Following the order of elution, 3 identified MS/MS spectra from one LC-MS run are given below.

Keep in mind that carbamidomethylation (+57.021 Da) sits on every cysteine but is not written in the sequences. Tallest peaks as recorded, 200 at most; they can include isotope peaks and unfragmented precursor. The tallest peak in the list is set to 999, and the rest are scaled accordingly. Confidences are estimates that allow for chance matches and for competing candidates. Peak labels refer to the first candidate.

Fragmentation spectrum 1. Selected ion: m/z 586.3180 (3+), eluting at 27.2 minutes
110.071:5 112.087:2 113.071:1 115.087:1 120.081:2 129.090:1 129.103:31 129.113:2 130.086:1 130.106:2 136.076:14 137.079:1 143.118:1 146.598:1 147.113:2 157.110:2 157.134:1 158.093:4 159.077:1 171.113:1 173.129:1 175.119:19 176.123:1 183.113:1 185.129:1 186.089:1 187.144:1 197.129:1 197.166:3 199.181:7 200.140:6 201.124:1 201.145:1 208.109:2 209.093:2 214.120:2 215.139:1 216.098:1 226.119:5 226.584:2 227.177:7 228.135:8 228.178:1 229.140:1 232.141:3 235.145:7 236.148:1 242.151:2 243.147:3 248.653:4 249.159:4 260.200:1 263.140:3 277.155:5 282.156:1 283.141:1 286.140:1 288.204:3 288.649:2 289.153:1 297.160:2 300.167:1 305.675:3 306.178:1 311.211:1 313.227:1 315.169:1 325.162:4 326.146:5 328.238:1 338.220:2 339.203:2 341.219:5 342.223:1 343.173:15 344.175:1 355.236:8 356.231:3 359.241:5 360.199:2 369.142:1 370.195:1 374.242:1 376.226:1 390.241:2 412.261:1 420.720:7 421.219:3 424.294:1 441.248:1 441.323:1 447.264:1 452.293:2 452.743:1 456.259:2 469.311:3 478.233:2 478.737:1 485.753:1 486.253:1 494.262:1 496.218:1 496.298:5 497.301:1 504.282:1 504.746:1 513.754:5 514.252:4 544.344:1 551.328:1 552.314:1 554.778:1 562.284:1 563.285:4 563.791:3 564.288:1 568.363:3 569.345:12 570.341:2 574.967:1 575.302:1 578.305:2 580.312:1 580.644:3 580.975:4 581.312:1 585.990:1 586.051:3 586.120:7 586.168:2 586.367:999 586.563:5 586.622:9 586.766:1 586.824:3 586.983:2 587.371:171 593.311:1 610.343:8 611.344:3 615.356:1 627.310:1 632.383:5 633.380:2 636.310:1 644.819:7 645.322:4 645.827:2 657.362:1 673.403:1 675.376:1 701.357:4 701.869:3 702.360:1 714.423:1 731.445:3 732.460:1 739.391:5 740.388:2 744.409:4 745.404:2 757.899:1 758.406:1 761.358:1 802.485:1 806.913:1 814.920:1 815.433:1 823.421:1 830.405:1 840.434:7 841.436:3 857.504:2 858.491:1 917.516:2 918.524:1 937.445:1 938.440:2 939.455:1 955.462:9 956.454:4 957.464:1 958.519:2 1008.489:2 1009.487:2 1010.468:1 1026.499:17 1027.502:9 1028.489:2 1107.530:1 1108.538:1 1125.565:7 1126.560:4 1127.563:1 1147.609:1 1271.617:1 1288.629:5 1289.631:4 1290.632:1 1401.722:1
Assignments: 175.119 -> y1, 288.204 -> y2, 359.241 -> y3, 496.298 -> y4, 248.653 -> y4++, 610.343 -> y5, 305.675 -> y5++, 739.391 -> y6, 370.195 -> y6++, 840.434 -> y7, 420.720 -> y7++, 955.462 -> y8, 478.233 -> y8++, 1026.499 -> y9, 513.754 -> y9++, 1125.565 -> y10, 563.285 -> y10++, 1288.629 -> y11, 644.819 -> y11++, 1401.722 -> y12, 701.357 -> y12++, 757.899 -> y13++, 814.920 -> y14++, 243.147 -> b2, 356.231 -> b3, 469.311 -> b4, 632.383 -> b5, 731.445 -> b6, 802.485 -> b7, 917.516 -> b8, 1147.609 -> b10, 157.110 -> y1-H2O, 158.093 -> y1-NH3, 593.311 -> y5-NH3, 297.160 -> y5-NH3++, 937.445 -> y8-H2O, 938.440 -> y8-NH3, 1008.489 -> y9-H2O, 504.746 -> y9-H2O++, 1108.538 -> y10-NH3, 554.778 -> y10-NH3++, 1271.617 -> y11-NH3, 636.310 -> y11-NH3++, 226.119 -> b2-NH3, 113.071 -> b2-H2O++, 338.220 -> b3-H2O, 339.203 -> b3-NH3, 452.293 -> b4-NH3, 615.356 -> b5-NH3, 714.423 -> b6-NH3, 328.238 -> a3, 580.312 -> precursor-H2O+++, 580.644 -> precursor-NH3+++, 143.118 -> internal VA-CO, 157.134 -> internal AL-CO, 171.113 -> internal VA, 185.129 -> internal AL, 199.181 -> internal LL-CO, 200.140 -> internal NL-CO, 227.177 -> internal LL, 228.135 -> internal NL, 235.145 -> internal YV-CO, 249.159 -> internal LY-CO, 263.140 -> internal YV, 277.155 -> internal LY, 286.140 -> internal VAD, 341.219 -> internal NLL, 376.226 -> internal LYV, 390.241 -> internal LLY, 447.264 -> internal LYVA, 504.282 -> internal NLLY, 110.071 -> H immonium, 112.087 -> R-NH3 immonium, 129.113 -> R immonium, 136.076 -> Y immonium, 137.079 -> Y immonium isotope, 176.123 -> y1 isotope, 201.145 -> internal NL-CO isotope, 228.178 -> internal LL isotope, 229.140 -> internal NL isotope, 236.148 -> internal YV-CO isotope, 306.178 -> y5++ isotope, 342.223 -> internal NLL isotope, 421.219 -> y7++ isotope, 478.737 -> y8++ isotope, 497.301 -> y4 isotope, 514.252 -> y9++ isotope, 563.791 -> y10++ isotope, 564.288 -> y10++ 2nd isotope, 580.975 -> precursor-NH3+++ isotope, 581.312 -> precursor-NH3+++ 2nd isotope, 611.344 -> y5 isotope, 645.322 -> y11++ isotope, 645.827 -> y11++ 2nd isotope, 740.388 -> y6 isotope, 758.406 -> y13++ isotope, 841.436 -> y7 isotope, 918.524 -> b8 isotope, 1009.487 -> y9-H2O isotope, 1027.502 -> y9 isotope, 1126.560 -> y10 isotope, 1127.563 -> y10 2nd isotope, 1289.631 -> y11 isotope, 1290.632 -> y11 2nd isotope
Assignment: KNLLYVADTENHALR, probability 99%
Bond coverage: 14 of 14
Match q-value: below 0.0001

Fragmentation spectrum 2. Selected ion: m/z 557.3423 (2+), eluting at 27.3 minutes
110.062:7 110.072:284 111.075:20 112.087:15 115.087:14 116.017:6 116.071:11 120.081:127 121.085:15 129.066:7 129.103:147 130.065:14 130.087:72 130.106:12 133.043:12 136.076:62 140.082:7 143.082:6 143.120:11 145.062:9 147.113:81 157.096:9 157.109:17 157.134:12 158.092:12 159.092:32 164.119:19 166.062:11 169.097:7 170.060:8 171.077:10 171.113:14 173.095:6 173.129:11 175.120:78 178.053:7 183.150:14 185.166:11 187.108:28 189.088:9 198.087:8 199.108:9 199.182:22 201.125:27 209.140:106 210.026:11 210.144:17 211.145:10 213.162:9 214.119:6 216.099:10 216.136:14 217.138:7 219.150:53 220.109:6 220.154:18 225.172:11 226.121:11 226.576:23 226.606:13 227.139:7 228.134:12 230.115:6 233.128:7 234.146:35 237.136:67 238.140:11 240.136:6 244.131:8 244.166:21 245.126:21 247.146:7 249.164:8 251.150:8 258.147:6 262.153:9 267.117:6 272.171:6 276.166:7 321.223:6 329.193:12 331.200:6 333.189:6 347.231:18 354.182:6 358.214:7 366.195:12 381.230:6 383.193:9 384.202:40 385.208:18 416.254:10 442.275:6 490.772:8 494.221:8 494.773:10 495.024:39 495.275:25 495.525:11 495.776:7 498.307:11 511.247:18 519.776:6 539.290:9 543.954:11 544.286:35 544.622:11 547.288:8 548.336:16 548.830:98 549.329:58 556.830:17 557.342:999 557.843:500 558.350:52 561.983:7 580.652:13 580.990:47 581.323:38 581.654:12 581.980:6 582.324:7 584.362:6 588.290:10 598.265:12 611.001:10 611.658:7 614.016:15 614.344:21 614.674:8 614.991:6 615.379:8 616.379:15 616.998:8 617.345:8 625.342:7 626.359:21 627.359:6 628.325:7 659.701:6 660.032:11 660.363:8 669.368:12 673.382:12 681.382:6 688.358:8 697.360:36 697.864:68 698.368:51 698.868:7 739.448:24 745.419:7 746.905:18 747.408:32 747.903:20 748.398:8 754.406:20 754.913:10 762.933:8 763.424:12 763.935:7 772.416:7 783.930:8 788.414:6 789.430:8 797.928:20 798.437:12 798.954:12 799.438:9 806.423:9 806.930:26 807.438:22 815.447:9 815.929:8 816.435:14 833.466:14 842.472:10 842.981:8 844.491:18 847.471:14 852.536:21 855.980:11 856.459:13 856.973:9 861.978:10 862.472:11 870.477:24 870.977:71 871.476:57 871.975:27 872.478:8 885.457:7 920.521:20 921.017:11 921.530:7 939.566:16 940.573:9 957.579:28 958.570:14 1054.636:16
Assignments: 175.120 -> y1, 262.153 -> y2, 616.379 -> y5, 745.419 -> y6, 844.491 -> y7, 957.579 -> y8, 498.307 -> b4, 626.359 -> b5, 739.448 -> b6, 852.536 -> b7, 939.566 -> b8, 157.109 -> y1-H2O, 158.092 -> y1-NH3, 245.126 -> y2-NH3, 358.214 -> y3-NH3, 548.336 -> precursor-H2O++, 548.830 -> precursor-NH3++, 557.342 -> precursor++, 112.087 -> R-NH3 immonium, 549.329 -> precursor-NH3++ isotope, 557.843 -> precursor++ isotope, 627.359 -> b5 isotope, 940.573 -> b8 isotope
Assignment: RIVEQLLSR, probability 90%
Bond coverage: 8 of 8
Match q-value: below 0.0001

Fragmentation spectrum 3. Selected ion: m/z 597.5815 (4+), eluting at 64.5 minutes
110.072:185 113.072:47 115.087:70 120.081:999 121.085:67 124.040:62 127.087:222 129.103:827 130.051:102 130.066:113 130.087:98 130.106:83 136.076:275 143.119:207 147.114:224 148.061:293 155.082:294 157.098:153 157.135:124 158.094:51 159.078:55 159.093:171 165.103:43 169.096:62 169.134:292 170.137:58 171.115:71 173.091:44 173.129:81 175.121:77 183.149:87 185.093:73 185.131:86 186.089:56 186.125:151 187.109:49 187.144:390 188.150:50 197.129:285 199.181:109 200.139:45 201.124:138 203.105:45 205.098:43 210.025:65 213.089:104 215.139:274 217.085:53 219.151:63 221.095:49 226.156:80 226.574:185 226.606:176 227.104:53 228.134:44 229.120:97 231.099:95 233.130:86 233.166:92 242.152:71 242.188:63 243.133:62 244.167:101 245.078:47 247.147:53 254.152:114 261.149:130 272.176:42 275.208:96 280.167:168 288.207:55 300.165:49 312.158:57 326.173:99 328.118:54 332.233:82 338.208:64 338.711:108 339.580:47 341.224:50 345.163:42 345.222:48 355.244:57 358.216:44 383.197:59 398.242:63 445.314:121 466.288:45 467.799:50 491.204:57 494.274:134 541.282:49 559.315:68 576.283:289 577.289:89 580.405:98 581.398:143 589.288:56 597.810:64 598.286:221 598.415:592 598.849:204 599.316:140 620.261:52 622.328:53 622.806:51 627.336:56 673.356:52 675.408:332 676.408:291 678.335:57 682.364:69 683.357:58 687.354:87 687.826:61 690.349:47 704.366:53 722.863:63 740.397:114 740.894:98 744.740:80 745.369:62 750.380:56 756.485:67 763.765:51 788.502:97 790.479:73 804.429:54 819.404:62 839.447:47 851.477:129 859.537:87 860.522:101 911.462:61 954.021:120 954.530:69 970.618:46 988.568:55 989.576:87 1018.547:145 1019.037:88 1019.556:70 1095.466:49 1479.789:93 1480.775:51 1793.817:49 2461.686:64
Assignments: 147.114 -> y1, 275.208 -> y2, 332.233 -> y3, 445.314 -> y4, 675.408 -> y6, 338.208 -> y6++, 788.502 -> y7, 859.537 -> y8, 988.568 -> y9, 559.315 -> y10++, 157.098 -> b2, 254.152 -> b3, 130.087 -> y1-NH3, 682.364 -> y12-H2O++, 851.477 -> y15-H2O++, 627.336 -> b11-NH3++, 129.103 -> a2, 226.156 -> a3, 326.173 -> internal PVE, 383.197 -> internal GPVE, 620.261 -> internal PYTEE, 136.076 -> Y immonium, 159.093 -> W immonium, 676.408 -> y6 isotope
Assignment: VGPVEWLKPYTEEAITELGKK, probability 99%
Bond coverage: 11 of 20
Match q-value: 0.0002

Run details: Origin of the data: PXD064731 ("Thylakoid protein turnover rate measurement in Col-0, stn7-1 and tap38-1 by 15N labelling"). The sample originates from Arabidopsis thaliana. Sample conditions: strain: Col-0; genotype: wild type; treatment: 15N metabolic labelling. Digestion enzyme: trypsin. For these measurements the instrument was Orbitrap Exploris 240 and fragmentation was done by HCD.